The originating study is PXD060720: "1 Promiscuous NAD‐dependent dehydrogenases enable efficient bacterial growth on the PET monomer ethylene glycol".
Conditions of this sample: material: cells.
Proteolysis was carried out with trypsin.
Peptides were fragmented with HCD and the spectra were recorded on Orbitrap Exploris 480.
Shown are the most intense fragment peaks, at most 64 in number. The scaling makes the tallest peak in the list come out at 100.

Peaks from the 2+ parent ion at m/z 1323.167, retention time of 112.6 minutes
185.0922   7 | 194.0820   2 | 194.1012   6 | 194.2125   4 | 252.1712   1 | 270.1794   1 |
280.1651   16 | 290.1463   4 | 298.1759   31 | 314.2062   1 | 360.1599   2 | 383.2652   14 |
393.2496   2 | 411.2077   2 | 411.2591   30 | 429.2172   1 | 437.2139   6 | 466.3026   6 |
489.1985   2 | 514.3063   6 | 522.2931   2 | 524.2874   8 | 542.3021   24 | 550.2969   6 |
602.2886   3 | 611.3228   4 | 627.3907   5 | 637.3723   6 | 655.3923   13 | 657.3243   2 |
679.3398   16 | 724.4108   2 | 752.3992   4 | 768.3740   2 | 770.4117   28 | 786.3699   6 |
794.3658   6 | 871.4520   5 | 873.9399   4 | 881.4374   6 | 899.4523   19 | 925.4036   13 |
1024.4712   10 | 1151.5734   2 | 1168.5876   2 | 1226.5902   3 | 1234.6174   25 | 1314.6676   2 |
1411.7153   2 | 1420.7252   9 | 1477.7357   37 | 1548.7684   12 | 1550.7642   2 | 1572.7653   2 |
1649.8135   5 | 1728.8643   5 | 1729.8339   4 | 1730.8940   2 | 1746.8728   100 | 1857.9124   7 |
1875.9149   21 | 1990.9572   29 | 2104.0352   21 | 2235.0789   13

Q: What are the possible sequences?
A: PSLLMLDEPTAGVSPIVMDELFDR
Chance of being right: 99%

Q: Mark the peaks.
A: {"b2": 185.0922, "a3": 270.1794, "b3-H2O": 280.1651, "y2": 290.1463, "b3": 298.1759, "internal-SLL": 314.2062, "internal-MLD": 360.1599, "a4": 383.2652, "b4-H2O": 393.2496, "b4": 411.2591, "y3": 437.2139, "internal-MLDE": 489.1985, "a5": 514.3063, "b5-H2O": 524.2874, "b5": 542.3021, "y4": 550.2969, "a6": 627.3907, "b6-H2O": 637.3723, "b6": 655.3923, "y5": 679.3398, "b7-H2O": 752.3992, "b7": 770.4117, "y6": 794.3658, "y16^2+": 873.9399, "b8-H2O": 881.4374, "b8": 899.4523, "y7": 925.4036, "y8": 1024.4712, "b11": 1168.5876, "y10": 1234.6174, "precursor-NH3^2+": 1314.6676, "b14": 1411.7153, "y12": 1420.7252, "y13": 1477.7357, "y14": 1548.7684, "y15": 1649.8135, "y16-H2O": 1728.8643, "y16-NH3": 1729.8339, "y16": 1746.8728, "y17-H2O": 1857.9124, "y17": 1875.9149, "y18": 1990.9572, "y19": 2104.0352, "y20": 2235.0789}

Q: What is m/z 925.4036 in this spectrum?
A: Identity of m/z 925.4036: y7 - the last 7 residues (MDELFDR), charge 1+.

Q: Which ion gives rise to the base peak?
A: m/z: 1746.8728 | Ion: y16 | Description: the last 16 residues (PTAGVSPIVMDELFDR), charge 1+

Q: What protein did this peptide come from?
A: Amino acid/amide ABC transporter ATP-binding protein 2, HAAT family (Pden_3930, A1B902), residues 155 to 178.